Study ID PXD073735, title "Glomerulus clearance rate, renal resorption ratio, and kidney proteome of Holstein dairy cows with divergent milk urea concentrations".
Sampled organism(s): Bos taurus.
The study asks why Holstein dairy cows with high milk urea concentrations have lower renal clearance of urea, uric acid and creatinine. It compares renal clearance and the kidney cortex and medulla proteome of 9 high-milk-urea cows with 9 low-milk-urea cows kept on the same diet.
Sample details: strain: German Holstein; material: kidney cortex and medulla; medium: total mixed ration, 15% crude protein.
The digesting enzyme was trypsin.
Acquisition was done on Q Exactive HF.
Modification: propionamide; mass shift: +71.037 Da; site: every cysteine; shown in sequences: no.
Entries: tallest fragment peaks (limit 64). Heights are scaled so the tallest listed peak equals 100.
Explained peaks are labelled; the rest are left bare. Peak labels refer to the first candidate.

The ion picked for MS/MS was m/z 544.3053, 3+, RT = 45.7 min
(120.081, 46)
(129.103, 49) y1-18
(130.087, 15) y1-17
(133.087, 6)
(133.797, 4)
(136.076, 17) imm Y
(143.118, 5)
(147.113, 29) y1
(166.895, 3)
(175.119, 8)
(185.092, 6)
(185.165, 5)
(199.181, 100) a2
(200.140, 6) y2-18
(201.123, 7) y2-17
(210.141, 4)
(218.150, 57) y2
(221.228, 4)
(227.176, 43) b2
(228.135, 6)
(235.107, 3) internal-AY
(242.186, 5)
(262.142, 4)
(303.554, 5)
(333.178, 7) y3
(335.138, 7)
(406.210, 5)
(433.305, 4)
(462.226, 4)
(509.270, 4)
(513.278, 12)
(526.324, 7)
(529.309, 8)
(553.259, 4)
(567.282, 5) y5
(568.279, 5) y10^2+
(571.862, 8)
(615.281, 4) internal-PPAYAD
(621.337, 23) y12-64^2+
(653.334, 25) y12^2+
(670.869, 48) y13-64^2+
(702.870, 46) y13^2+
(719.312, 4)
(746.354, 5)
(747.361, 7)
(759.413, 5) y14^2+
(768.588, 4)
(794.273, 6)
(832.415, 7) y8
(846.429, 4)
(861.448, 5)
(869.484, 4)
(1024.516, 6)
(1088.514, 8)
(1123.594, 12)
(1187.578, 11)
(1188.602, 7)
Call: LIVGLM(ox)RPPAYADAK
Estimated probability: 99%
Other possibilities: none
PTMs: oxidation on M6
Calculated monoisotopic mass: 1629.8912 Da
Intensity explained: 66%
Bonds covered: 9 of 14
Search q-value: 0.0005
Organism: Bos taurus
Precursor neutral mass: 1629.894 Da